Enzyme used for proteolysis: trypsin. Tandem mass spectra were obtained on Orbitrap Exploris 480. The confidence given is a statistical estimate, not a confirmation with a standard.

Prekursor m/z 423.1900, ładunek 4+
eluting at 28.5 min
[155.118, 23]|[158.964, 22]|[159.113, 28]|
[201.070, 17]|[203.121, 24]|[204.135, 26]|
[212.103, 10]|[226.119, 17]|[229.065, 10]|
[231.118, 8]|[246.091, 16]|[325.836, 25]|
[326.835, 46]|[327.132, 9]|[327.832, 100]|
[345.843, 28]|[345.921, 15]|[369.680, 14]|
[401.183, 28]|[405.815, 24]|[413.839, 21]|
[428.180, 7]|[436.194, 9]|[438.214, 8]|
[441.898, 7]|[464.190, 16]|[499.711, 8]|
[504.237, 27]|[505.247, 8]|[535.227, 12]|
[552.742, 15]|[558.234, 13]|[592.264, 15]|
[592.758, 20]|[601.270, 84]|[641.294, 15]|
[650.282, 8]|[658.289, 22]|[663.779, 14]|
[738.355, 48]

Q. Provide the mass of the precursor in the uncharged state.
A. In daltons, 1688.731, from (m/z − 1.00728) × 4.

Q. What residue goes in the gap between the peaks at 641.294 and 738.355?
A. Here the gap is 97.061, a match for proline (P) with its residue mass of 97.053.

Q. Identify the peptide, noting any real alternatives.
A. GSVMNPNDHPHGGGEGK (very strong)

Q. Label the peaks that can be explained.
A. 204.14 y2, 226.12 b3-H2O, 327.13 internal PND, 369.68 y8 2+, 401.18 y12 3+, 438.21 y9 2+, 464.19 internal PNDH, 504.24 y6, 535.23 internal PHGGGE, 552.74 y11 2+, 592.26 y12-H2O 2+, 592.76 y12-NH3 2+, 601.27 y12 2+, 641.29 y7, 658.29 y13 2+, 738.36 y8

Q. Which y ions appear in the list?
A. y2, y6, y7, y8, y9, y11, y12 and y13.

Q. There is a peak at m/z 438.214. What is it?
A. m/z 438.214, ion y9 2+, the last 9 residues (HPHGGGEGK), charge 2+.

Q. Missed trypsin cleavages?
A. No site was missed.

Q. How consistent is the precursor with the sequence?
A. The m/z should be 423.1904 in theory, so the error is -1.0 ppm.